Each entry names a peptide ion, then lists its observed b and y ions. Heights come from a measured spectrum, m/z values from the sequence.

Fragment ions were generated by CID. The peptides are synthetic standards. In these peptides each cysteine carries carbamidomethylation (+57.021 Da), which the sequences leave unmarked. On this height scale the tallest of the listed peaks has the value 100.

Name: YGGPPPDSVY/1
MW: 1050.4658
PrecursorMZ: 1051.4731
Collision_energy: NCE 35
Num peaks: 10
472.219 3 b5
569.272 2 b6
580.261 2 y5
677.314 29 y6
684.299 26 b7
771.331 13 b8
774.367 100 y7
831.388 78 y8
870.399 68 b9
888.410 6 y9

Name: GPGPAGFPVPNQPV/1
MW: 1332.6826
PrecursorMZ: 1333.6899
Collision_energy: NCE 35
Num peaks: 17
437.214 4 b6
554.293 43 y5
584.283 7 b7
653.362 2 y6
681.336 3 b8
750.414 60 y7
780.404 100 b9
877.457 2 b10
897.483 14 y8
954.504 18 y9
991.500 13 b11
1025.542 1 y10
1119.558 58 b12
1122.594 20 y11
1179.616 69 y12
1216.611 4 b13
1276.668 4 y13

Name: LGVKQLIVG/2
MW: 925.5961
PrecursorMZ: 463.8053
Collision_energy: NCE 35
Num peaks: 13
175.108 27 y2
199.642 2 b4++
270.181 1 b3
288.192 3 y3
376.755 29 b7++
398.276 1 b4
426.289 100 b8++
526.335 1 b5
639.419 12 b6
657.429 3 y6
752.503 96 b7
756.498 1 y7
813.519 1 y8

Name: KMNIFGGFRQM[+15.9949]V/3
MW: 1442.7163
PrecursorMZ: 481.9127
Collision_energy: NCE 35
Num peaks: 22
260.143 3 b2
265.122 4 y2
317.673 6 b5++
346.183 4 b6++
348.679 4 y5++
374.186 3 b3
377.189 9 y6++
393.180 3 y3
405.700 32 y7++
448.228 3 b8++
487.270 16 b4
526.279 12 b9++
549.281 7 y4
590.308 22 b10++
634.338 9 b5
658.318 6 y11++
663.826 100 b11++
691.360 4 b6
696.350 4 y5
748.381 4 b7
753.371 3 y6
810.393 12 y7

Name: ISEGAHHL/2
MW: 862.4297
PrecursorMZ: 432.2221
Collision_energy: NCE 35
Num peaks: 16
132.102 1 y1
201.123 31 b2
269.161 10 y2
330.166 3 b3
332.164 24 y6++
366.675 23 b7++
375.680 100 y7++
387.187 3 b4
406.220 18 y3
458.225 2 b5
477.257 8 y4
534.278 63 y5
595.283 5 b6
663.321 91 y6
732.342 13 b7
750.353 67 y7

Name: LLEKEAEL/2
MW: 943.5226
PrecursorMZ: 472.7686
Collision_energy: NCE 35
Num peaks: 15
227.175 33 b2
242.660 7 b4++
261.145 6 y2
342.700 3 b6++
356.218 4 b3
359.685 3 y6++
407.221 16 b7++
416.227 9 y7++
461.224 2 y4
589.319 11 y5
613.356 2 b5
684.393 11 b6
718.362 100 y6
813.435 44 b7
831.446 7 y7

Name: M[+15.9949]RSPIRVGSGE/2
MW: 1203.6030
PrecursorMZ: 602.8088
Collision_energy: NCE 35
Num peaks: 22
205.082 5 y2
292.114 5 y3
301.160 2 b5++
302.656 1 y6++
304.144 10 b2
349.135 9 y4
379.211 22 b6++
391.176 9 b3
407.725 6 y8++
428.745 6 b7++
448.204 18 y5
451.241 5 y9++
457.255 6 b8++
488.229 17 b4
500.771 10 b9++
529.291 40 y10++
717.389 5 y7
757.414 6 b6
814.442 66 y8
901.474 100 y9
1000.536 1 b9
1057.575 2 y10